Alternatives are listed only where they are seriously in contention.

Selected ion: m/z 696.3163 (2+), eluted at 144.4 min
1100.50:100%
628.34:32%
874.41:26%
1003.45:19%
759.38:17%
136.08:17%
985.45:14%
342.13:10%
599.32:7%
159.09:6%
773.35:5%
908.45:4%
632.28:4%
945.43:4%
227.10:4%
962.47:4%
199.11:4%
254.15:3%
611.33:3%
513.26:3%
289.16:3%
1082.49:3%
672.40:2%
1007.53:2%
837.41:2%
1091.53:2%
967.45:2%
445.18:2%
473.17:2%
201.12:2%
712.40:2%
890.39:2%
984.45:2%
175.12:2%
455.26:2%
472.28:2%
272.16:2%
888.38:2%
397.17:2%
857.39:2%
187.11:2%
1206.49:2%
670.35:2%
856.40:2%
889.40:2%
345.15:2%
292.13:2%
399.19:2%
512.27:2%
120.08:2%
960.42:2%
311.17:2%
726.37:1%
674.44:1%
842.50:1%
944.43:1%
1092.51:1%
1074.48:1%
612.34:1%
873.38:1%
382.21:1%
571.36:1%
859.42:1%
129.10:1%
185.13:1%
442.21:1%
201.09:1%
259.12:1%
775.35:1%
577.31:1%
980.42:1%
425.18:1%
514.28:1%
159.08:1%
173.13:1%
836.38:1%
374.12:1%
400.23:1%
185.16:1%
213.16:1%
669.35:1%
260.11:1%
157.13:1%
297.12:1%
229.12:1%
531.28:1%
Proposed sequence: GAYPEDMPLENR (99%)
Elemental formula: C59H90N16O21S
Calculated monoisotopic mass: 1390.6187 Da
Error: -0.5 ppm
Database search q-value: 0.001
From protein: Protein translocase subunit SecA (secA, A0A2X0UG52)
Residues: 608-619
Precursor neutral mass: 1390.618 Da
Residues the ladder does not order: G1-A2, L9-E10
Ion assignments:
136.08	imm. Y
175.12	y1
199.11	internal PE-CO
227.10	internal PE
289.16	y2
292.13	b3
342.13	internal PED
473.17	internal PEDM
531.28	y4
628.34	y5
632.28	y10++
759.38	y6
856.40	y7-H2O
857.39	y7-NH3
874.41	y7
985.45	y8-H2O
1003.45	y8
1082.49	y9-H2O
1100.50	y9

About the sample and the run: This one is from Schaalia odontolytica. The study asks how association with the ultrasmall epibiont Saccharibacteria (TM7) changes its host bacterium Schaalia odontolytica XH001 and its ability to induce periodontal inflammation. Cell wall proteomes of XH001 cultures with and without the TM7 epibiont (5 biological replicates each) were compared by nanoLC-MS/MS. The sample: material: cell wall; medium: brain heart infusion (BHI) broth; time: 24 h growth; extract: mutanolysin-released cell wall proteins. The protease here was trypsin. MS instrument: Orbitrap Fusion.